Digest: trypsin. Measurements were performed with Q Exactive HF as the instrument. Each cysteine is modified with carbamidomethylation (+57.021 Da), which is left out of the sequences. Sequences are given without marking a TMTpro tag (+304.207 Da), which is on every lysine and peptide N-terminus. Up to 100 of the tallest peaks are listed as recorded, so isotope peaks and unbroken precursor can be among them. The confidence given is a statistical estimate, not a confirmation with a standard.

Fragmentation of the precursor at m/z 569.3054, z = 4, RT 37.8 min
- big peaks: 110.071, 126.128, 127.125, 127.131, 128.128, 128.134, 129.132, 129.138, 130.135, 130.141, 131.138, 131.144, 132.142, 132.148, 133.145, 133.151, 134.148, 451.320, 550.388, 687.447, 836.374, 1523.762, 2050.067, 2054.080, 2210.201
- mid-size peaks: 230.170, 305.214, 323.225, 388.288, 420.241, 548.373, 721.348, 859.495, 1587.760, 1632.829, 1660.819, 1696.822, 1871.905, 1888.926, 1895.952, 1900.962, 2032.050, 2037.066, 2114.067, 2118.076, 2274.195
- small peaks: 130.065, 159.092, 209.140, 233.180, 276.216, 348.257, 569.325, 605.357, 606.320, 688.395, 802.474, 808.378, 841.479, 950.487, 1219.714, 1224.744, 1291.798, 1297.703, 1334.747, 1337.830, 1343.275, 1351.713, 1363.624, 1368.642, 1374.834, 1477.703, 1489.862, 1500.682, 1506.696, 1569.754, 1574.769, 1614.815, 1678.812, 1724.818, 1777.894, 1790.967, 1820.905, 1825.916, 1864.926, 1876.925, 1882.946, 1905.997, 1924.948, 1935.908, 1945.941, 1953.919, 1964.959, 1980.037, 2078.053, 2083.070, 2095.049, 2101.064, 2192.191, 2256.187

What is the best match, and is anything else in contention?
DWDDM(ox)KGDHVK (very strong)

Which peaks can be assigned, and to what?
451.320 y1 | 550.388 y2 | 687.447 y3 | 802.474 y4 | 859.495 y5 | 1291.798 y6 | 420.241 b1 | 606.320 b2 | 721.348 b3 | 836.374 b4 | 1587.760 b8 | 1724.818 b9 | 841.479 y5-H2O | 1374.834 y7-CH4SO | 1489.862 y8-CH4SO | 1790.967 y10-CH4SO | 1351.713 b6-CH4SO | 1523.762 b8-CH4SO | 1569.754 b8-H2O | 1660.819 b9-CH4SO | 808.378 a4 | 1696.822 a9 | 2274.195 parent | 605.357 internal KGD | 110.071 imm H | 159.092 imm W | 305.214 tag ion | 126.128 tag reporter | 127.125 tag reporter | 127.131 tag reporter | 128.128 tag reporter | 128.134 tag reporter | 129.132 tag reporter | 129.138 tag reporter | 130.135 tag reporter | 130.141 tag reporter | 131.138 tag reporter | 131.144 tag reporter | 132.142 tag reporter | 132.148 tag reporter | 133.145 tag reporter | 133.151 tag reporter | 134.148 tag reporter

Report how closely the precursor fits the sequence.
The calculated m/z comes out at 569.3056, for an error of -0.3 ppm.

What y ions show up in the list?
y1, y2, y3, y4, y5 and y6.